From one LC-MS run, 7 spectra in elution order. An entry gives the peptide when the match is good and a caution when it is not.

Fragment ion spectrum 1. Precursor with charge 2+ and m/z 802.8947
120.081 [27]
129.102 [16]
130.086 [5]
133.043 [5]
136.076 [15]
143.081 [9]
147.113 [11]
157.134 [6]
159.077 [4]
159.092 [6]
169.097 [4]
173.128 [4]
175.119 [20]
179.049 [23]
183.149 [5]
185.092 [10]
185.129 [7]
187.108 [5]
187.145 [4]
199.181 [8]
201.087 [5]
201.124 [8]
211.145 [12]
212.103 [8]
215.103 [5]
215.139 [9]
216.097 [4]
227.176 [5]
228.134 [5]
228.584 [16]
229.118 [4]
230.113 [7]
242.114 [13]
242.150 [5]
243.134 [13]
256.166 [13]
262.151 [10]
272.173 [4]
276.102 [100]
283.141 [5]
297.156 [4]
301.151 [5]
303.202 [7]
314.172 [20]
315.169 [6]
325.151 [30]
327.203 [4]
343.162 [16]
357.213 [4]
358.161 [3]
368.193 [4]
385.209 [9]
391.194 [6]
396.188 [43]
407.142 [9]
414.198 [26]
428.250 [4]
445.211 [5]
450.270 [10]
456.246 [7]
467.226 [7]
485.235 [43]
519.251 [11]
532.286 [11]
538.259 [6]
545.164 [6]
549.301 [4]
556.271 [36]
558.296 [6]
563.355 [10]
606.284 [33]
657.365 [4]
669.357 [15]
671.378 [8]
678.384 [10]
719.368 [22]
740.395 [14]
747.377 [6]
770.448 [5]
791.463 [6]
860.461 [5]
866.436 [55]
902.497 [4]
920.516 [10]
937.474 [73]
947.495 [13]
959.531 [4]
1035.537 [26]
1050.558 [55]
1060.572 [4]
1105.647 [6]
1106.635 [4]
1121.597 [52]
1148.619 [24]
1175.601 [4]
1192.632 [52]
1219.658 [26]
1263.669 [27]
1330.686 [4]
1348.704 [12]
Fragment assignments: 179.049 (y1 +C[+57.0215]); 276.102 (y2 +P); 407.142 (y3 +M); 227.176 (b2 +LL); 558.296 (b5 +AEM); 671.378 (b6 +L); 770.448 (b7 +V); 199.181 (a2); 133.043 (imm. C(cam))
Candidates, best first:
1) LLAEMLVQATQMPC[+57.0215] - 0.70

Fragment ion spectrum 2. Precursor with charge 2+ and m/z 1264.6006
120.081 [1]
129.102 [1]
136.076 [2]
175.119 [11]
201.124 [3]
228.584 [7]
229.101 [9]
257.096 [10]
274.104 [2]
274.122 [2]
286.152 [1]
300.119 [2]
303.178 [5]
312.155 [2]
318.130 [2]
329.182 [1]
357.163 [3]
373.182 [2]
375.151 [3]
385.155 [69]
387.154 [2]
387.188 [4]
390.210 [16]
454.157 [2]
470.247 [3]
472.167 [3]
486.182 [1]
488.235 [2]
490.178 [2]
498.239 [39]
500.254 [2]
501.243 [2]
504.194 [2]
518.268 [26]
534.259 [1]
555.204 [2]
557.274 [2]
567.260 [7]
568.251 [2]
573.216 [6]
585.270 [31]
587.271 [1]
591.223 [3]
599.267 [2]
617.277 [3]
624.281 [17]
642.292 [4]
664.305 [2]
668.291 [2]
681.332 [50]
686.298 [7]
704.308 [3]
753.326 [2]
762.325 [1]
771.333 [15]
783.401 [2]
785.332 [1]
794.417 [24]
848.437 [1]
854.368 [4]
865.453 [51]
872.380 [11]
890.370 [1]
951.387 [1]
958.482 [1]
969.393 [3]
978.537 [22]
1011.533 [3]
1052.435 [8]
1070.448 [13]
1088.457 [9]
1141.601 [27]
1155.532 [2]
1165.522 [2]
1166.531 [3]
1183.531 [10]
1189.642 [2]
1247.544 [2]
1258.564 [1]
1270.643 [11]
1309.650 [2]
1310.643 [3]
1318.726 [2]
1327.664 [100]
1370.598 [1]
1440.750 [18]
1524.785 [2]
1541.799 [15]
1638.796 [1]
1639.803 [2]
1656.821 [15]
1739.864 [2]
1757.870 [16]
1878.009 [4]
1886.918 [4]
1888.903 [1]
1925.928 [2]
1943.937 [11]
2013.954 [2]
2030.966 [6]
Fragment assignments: 175.119 (y1 +R); 303.178 (y2 +Q); 390.210 (y3 +S); 518.268 (y4 +Q); 681.332 (y5 +Y); 794.417 (y6 +L); 865.453 (y7 +A); 978.537 (y8 +I); 1141.601 (y9 +Y); 1270.643 (y10 +E); 1327.664 (y11 +G); 1440.750 (y12 +I); 1541.799 (y13 +T); 1656.821 (y14 +D); 1757.870 (y15 +T); 1886.918 (y16 +E); 1943.937 (y17 +G); 2030.966 (y18 +S); 257.096 (b2 +C[+39.9949]I); 385.155 (b3 +Q); 498.239 (b4 +L); 585.270 (b5 +S); 642.292 (b6 +G); 771.333 (b7 +E); 872.380 (b8 +T); 1088.457 (b10 +DT); 1258.564 (b12 +IG); 286.152 (y2-NH3); 373.182 (y3-NH3); 500.254 (y4-H2O); 501.243 (y4-NH3); 664.305 (y5-NH3); 1309.650 (y11-H2O); 1310.643 (y11-NH3); 1639.803 (y14-NH3); 1739.864 (y15-H2O); 1925.928 (y17-H2O); 2013.954 (y18-NH3); 567.260 (b5-H2O); 624.281 (b6-H2O); 753.326 (b7-H2O); 854.368 (b8-H2O); 969.393 (b9-H2O); 1070.448 (b10-H2O); 1183.531 (b11-H2O); 229.101 (a2); 357.163 (a3); 470.247 (a4); 557.274 (a5); 201.124 (int LS); 274.104 (int SGE); 300.119 (int TDT-H2O); 318.130 (int TDT); 329.182 (int QLS); 375.151 (int SGET); 387.188 (int LSGE); 136.076 (imm. Y)
Candidates, best first:
1) C[+39.9949]IQLSGETDTIGEYIALYQSQR - 0.75

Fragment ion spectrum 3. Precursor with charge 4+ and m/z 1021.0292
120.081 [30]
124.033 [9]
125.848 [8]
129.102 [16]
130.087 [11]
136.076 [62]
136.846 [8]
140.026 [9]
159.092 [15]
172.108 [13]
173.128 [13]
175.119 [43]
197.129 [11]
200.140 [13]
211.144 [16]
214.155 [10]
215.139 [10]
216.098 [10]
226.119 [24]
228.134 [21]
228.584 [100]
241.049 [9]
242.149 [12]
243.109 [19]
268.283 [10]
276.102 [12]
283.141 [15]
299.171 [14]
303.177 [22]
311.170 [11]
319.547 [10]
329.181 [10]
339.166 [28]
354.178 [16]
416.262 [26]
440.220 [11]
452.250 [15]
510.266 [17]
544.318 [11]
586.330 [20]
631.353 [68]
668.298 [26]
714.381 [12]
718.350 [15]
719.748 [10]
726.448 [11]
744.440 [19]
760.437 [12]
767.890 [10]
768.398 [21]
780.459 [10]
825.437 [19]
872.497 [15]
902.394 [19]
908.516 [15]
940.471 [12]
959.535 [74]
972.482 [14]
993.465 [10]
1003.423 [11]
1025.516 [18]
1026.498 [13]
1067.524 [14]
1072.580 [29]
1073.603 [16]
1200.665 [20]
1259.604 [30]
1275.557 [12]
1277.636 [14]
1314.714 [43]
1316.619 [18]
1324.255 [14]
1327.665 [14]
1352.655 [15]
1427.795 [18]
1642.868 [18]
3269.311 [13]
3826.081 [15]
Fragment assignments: 175.119 (y1 +R); 303.177 (y2 +Q); 416.262 (y3 +L); 544.318 (y4 +Q); 631.353 (y5 +S); 744.440 (y6 +I); 872.497 (y7 +Q); 959.535 (y8 +S); 1200.665 (y10 +QL); 1314.714 (y11 +N); 1427.795 (y12 +L); 1642.868 (y14 +SQ); 902.394 (b9); 1259.604 (b12 +PLF); 1316.619 (b13 +G); 228.134 (int GGL); 283.141 (int APN); 299.171 (int QVA); 311.170 (int QLS-H2O); 329.181 (int QLS); 354.178 (int PQQ); 120.081 (imm. F); 136.076 (imm. Y)
Candidates, best first:
1) YAPNN[+0.9840]GGLNPLFGPQQVAMLNQLSQLNQLSQISQLQR - 0.60
2) YAPNNGGLN[+0.9840]PLFGPQQVAMLNQLSQLNQLSQISQLQR - 0.15
3) YAPN[+0.9840]NGGLNPLFGPQQVAMLNQLSQLNQLSQISQLQR - 0.10
Organism: Homo sapiens

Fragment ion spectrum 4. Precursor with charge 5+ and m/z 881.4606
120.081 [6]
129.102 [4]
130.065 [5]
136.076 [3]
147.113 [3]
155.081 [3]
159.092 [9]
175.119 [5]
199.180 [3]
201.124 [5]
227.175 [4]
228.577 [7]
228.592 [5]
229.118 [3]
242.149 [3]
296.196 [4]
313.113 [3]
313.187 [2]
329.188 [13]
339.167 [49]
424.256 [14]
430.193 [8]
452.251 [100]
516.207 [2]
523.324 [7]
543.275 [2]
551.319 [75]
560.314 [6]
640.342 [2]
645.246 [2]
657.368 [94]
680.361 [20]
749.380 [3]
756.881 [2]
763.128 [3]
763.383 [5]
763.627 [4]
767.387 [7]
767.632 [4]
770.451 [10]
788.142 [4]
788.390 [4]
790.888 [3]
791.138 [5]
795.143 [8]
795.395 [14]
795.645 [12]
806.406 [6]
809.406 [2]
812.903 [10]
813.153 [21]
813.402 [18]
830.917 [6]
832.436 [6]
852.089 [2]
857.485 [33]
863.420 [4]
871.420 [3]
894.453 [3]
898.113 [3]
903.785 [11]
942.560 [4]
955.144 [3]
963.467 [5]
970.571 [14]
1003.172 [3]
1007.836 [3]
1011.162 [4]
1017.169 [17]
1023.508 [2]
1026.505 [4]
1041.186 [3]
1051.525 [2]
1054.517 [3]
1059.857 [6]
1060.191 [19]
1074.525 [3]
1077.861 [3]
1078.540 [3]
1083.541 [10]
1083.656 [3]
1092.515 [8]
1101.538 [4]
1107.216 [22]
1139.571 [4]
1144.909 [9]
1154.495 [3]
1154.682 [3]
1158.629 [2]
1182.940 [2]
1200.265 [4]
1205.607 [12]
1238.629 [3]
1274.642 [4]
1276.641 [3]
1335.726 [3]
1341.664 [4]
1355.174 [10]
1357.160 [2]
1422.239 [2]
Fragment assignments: 175.119 (y1 +R); 560.314 (y5); 657.368 (y6 +P); 329.188 (y6 2+); 770.451 (y7 +L); 857.485 (y8 +S); 970.571 (y9 +L); 1083.656 (y10 +L); 1154.682 (y11 +A); 516.207 (b4); 645.246 (b5 +E); 1355.174 (b24 2+); 903.785 (b24 3+); 955.144 (b26 3+ +PG); 1017.169 (b27 3+ +W); 1059.857 (b28 3+ +Q); 1083.541 (b29 3+ +A); 1107.216 (b30 3+ +A); 1144.909 (b31 3+ +L); 640.342 (y6-NH3); 159.092 (imm. W); 1060.191 (b28 3+ 13C)
Candidates, best first:
1) EAWEEKPINTALSAEHRPENLHGVPGWQAALLSLPGITNR at M+1 - 0.90
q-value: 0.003 | Organism: Homo sapiens

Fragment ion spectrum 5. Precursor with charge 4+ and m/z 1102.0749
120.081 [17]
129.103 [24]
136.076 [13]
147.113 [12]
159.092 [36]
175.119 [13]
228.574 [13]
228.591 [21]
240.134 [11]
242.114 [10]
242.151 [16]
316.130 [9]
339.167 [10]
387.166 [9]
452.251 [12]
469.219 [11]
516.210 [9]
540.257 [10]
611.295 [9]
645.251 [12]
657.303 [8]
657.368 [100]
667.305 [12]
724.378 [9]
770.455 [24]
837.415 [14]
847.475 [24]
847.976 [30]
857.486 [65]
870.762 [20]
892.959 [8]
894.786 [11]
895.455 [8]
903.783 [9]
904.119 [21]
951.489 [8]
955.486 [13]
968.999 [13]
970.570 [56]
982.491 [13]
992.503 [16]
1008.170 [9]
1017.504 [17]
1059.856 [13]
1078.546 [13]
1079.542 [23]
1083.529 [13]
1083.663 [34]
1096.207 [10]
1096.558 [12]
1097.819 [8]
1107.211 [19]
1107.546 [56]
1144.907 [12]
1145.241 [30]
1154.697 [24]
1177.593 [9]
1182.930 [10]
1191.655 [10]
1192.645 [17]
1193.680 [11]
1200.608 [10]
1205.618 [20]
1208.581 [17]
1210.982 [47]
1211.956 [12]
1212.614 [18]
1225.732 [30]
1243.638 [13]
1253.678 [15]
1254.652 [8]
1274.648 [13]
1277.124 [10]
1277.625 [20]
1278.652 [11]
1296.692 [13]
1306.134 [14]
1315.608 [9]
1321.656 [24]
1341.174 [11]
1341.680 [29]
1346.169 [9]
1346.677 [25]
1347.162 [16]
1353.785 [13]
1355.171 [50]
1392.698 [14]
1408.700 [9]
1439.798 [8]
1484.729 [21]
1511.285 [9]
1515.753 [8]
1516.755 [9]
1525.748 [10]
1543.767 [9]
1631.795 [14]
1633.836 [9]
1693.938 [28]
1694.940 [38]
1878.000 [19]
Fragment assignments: 175.119 (y1 +R); 657.368 (y6); 770.455 (y7 +L); 857.486 (y8 +S); 970.570 (y9 +L); 1083.663 (y10 +L); 1154.697 (y11 +A); 1225.732 (y12 +A); 1353.785 (y13 +Q); 1693.938 (y16 +PGW); 847.475 (y16 2+); 387.166 (b3 +EAW); 516.210 (b4 +E); 645.251 (b5 +E); 1277.124 (b22 2+); 870.762 (b23 3+ +G); 1355.171 (b24 2+ +V); 903.783 (b24 3+); 1059.856 (b28 3+); 1083.529 (b29 3+ +A); 1107.211 (b30 3+ +A); 1144.907 (b31 3+ +L); 540.257 (b9-H2O 2+); 1346.169 (b24-H2O 2+); 469.219 (int PGWQ); 611.295 (int PGWQAA); 159.092 (imm. W); 847.976 (y16 2+ 13C); 904.119 (b24 3+ 13C); 1107.546 (b30 3+ 13C); 1145.241 (b31 3+ 13C); 1277.625 (b22 2+ 13C); 1346.677 (b24-H2O 2+ 13C); 1694.940 (y16 13C)
Candidates, best first:
1) EAWEEKPINTALSAEHRPENLHGVPGWQAALLSLPGITNR at M+3 - 0.80
2) EAWEEKPINTALSAEHRPEN[+0.9840]LHGVPGWQAALLSLPGITNR at M+2 - 0.05
Organism: Homo sapiens

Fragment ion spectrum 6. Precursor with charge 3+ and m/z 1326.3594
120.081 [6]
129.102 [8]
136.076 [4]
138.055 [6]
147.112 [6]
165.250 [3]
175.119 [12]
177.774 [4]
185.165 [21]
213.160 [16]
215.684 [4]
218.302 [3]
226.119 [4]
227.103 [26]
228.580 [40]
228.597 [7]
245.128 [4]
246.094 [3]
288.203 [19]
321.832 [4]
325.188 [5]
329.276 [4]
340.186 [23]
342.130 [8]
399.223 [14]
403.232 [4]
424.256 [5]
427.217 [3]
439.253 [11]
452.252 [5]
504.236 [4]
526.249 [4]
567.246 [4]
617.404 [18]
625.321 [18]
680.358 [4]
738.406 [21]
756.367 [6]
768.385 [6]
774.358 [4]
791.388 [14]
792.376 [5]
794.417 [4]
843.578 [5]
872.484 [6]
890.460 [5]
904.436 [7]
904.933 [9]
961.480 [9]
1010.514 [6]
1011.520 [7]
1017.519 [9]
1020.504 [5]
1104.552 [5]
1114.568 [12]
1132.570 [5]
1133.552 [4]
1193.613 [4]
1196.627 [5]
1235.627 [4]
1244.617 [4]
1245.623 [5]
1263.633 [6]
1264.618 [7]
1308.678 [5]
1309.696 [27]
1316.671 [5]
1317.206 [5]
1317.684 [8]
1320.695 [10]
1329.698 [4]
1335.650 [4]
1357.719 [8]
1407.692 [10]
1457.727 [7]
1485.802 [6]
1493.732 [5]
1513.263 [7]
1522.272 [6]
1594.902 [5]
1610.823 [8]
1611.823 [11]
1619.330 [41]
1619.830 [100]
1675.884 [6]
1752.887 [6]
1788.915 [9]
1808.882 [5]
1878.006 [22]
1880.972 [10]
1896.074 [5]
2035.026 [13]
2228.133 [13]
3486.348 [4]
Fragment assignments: 175.119 (y1 +R); 288.203 (y2 +L); 403.232 (y3 +D); 791.388 (y7); 890.460 (y8 +V); 1132.570 (y10 +LE); 1263.633 (y11 +M); 1752.887 (y15); 1880.972 (y17 +GA); 2228.133 (y20 +PHL); 1114.568 (y20 2+); 1235.627 (y22 2+ +IE); 1407.692 (y25 2+ +TQD); 1619.330 (y29 2+); 1675.884 (y30 2+ +I); 1788.915 (y32 2+ +PE); 213.160 (b2 +VL); 399.223 (b4 +AD); 625.321 (b6 +PE); 738.406 (b7 +I); 774.358 (y7-NH3); 1245.623 (y11-H2O); 1610.823 (y29-NH3 2+); 185.165 (a2); 325.188 (int PVQ); 340.186 (int PEI); 342.130 (int DPE); 424.256 (int PVQV); 439.253 (int EIPV); 120.081 (imm. F); 1619.830 (y29 2+ 13C)
Candidates, best first:
1) VLADPEIPVQVTQDIEPHLGALFTQMLEVGTTEDLR at M+2 - 0.90
Organism: Homo sapiens

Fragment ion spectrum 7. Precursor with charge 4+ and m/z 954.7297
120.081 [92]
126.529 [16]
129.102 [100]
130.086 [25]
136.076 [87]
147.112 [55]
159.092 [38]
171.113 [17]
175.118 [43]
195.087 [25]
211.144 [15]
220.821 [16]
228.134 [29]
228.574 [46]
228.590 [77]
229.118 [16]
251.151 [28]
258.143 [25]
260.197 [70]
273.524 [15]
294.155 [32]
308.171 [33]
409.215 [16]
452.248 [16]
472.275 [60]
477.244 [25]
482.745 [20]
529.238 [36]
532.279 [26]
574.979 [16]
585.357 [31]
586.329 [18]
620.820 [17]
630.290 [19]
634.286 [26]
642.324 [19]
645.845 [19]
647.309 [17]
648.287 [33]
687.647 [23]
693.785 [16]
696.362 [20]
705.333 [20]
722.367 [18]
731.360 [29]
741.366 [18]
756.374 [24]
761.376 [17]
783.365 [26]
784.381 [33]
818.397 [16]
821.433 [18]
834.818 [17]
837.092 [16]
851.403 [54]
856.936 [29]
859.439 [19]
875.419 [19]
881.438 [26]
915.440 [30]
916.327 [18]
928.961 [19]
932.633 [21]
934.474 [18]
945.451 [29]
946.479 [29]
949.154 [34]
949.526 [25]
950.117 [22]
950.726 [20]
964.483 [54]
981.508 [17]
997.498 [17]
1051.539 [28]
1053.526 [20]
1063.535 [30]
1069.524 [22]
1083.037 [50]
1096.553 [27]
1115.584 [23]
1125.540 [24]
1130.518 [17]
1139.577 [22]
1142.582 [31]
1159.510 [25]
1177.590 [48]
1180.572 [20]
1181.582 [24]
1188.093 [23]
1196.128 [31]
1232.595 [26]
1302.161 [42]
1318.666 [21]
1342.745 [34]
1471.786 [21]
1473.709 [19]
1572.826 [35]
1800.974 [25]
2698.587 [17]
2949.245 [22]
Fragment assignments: 147.112 (y1 +K); 1159.510 (y9); 1096.553 (y18 2+); 731.360 (y18 3+); 1232.595 (y21 2+ +SAN); 856.936 (y30 4+); 529.238 (b4); 642.324 (b5 +I); 756.374 (b6 +N); 997.498 (b9 +IGA); 881.438 (b16 2+); 1142.582 (b30 3+); 129.102 (y1-H2O); 130.086 (y1-NH3); 258.143 (y2-H2O); 784.381 (y13-H2O 2+); 1180.572 (y20-NH3 2+); 136.076 (imm. Y)
Candidates, best first:
1) DYIHINIGALELSANHN[+0.9840]ILQIVDVC[+57.0215]HDVEKDEK - 0.50
2) DYIHINIGALELSAN[+0.9840]HNILQIVDVC[+57.0215]HDVEKDEK - 0.15
3) DYIHINIGALELSANHNILQIVDVC[+57.0215]HDVEKDEK at M+1 - 0.10
4) DYIHINIGALELSANHNILQ[+0.9840]IVDVC[+57.0215]HDVEKDEK - 0.05

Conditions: Sample: Homo sapiens. The proteins had been digested by trypsin. For these measurements the instrument was Orbitrap Exploris 480 and fragmentation was done by HCD.